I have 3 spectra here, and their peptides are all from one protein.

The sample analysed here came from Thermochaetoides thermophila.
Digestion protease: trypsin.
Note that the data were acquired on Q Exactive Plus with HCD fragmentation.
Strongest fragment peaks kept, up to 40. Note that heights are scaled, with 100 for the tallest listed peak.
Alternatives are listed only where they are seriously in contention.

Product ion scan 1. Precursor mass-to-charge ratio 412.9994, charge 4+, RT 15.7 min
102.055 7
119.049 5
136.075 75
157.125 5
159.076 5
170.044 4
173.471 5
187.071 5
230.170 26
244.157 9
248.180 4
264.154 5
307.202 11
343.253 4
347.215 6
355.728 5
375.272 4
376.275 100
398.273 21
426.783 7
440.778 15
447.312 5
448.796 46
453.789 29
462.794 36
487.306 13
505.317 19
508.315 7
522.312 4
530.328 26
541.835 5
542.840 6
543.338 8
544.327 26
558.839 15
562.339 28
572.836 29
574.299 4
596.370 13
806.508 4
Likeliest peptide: [TMT6plex]-LNRPLTYGEK[TMT6plex] (almost certain, 99%)
Peak assignments:
102.06 immonium E
136.08 immonium Y
159.08 int(GE-CO)
187.07 int(GE)
230.17 intact tag
244.16 y2-H2O++
307.20 b3++
343.25 b1
347.22 b4-NH3++
355.73 b4++
376.28 y1
453.79 b6-H2O++
462.79 b6++
487.31 y2-H2O
505.32 y2
544.33 b7++
562.34 y3
572.84 b8++
596.37 b3-NH3
806.51 b5-NH3

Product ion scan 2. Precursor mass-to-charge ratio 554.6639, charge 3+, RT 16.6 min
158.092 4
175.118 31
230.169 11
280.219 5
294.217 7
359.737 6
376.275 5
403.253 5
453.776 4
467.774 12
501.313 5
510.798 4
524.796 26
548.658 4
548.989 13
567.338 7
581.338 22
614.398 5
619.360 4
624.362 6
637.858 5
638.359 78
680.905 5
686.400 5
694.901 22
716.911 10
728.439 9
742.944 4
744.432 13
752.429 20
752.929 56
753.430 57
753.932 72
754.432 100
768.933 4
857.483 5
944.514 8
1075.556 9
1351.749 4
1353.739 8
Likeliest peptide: [TMT6plex]-K[TMT6plex]MSENLNIVR (almost certain, 99%)
Peak assignments:
158.09 y1-NH3
175.12 y1
230.17 intact tag
294.22 b1++
359.74 b2++
403.25 b3++
467.77 b4++
501.31 y4
524.80 b5++
548.66 prec-H2O+++
548.99 prec-NH3+++
581.34 b6++
614.40 y5
638.36 b7++
694.90 b8++
728.44 y6
744.43 b9++
857.48 y7
944.51 y8
1075.56 y9

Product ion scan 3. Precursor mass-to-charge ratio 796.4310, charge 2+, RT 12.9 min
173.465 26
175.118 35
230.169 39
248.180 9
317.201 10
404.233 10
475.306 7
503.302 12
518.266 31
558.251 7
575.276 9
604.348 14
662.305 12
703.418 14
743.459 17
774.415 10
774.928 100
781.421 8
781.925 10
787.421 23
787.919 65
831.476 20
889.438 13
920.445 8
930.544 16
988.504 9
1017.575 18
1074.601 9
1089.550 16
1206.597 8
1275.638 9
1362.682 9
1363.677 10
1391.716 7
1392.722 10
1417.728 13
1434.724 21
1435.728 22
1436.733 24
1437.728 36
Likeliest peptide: [TMT6plex]-SSVTVQVSPTSDR (highly likely, 90%)
Peak assignments:
175.12 y1
230.17 intact tag
317.20 b1
404.23 b2
475.31 a3
503.30 b3
558.25 y5-NH3
575.28 y5
604.35 b4
662.31 y6
703.42 b5
787.42 prec-H2O++
787.92 prec-NH3++
831.48 b6
889.44 y8
930.54 b7
988.50 y9
1017.58 b8
1089.55 y10
1275.64 y12
1417.73 b12

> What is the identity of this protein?
Aconitate hydratase, mitochondrial (CTHT_0048840, G0SB45, Chaetomium thermophilum).

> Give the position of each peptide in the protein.
KMSENLNIVR (53-62), LNRPLTYGEK (65-74), SSVTVQVSPTSDR (536-548).

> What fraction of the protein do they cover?
33/764 residues (4%).